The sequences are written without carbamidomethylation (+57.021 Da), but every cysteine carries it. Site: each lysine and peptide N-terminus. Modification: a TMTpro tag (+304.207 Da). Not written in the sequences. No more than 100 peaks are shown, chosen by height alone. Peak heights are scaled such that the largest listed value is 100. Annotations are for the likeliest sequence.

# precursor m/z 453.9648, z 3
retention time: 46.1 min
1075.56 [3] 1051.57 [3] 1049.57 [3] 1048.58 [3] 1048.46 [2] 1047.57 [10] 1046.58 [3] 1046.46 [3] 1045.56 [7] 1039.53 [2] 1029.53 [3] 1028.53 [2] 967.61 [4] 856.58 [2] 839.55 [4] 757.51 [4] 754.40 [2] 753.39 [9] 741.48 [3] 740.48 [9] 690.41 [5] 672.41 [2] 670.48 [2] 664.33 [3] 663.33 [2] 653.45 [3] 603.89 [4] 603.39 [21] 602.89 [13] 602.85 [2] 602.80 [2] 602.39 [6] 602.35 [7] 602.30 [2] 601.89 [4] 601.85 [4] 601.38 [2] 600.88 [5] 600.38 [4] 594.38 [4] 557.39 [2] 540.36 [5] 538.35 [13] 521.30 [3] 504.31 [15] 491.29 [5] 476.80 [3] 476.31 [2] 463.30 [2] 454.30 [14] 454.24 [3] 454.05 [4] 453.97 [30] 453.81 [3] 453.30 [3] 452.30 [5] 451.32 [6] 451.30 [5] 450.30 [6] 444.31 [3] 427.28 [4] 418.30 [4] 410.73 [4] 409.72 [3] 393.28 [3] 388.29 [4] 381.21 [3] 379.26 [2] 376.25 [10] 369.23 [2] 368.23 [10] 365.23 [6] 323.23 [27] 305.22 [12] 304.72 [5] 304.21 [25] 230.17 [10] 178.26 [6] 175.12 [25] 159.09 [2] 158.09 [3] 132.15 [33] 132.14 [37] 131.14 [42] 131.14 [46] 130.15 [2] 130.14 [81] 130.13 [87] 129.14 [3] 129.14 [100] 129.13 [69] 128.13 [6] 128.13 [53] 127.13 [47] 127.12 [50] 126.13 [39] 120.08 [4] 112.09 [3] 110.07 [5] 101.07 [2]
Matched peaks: 129.14 reporter, 130.13 reporter, 130.14 reporter, 129.13 reporter, 128.13 reporter, 127.12 reporter, 127.13 reporter, 131.14 reporter, 131.14 reporter, 126.13 reporter, 132.14 reporter, 132.15 reporter, 453.97 precursor³⁺, 175.12 y1, 603.39 b3, 504.31 b2, 454.30 precursor³⁺+i, 305.22 tag ion, 376.25 b1, 740.48 y6-NH3, 128.13 reporter, 690.41 b4, 540.36 y4-NH3, 967.61 y8-NH3, 839.55 y7-NH3, 757.51 y6, 427.28 y3-NH3, 653.45 y5-NH3, 158.09 y1-NH3, 112.09 imm(R-NH3), 444.31 y3, 741.48 y6-NH3+i, 129.14 reporter, 557.39 y4, 379.26 y6²⁺, 856.58 y7, 101.07 imm(Q), 130.15 reporter, 672.41 b4-H2O, 476.31 a2, 670.48 y5
Best candidate: AQVSLLIRR (confidence 99%)
Calculated monoisotopic mass: 1358.8683 Da | Precursor mass error: +3.2 ppm

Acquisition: The sample comes from Mus musculus. Conditions of this sample: material: heart. Proteolysis was carried out with trypsin. Fragmentation: HCD; instrument: Orbitrap Fusion Lumos.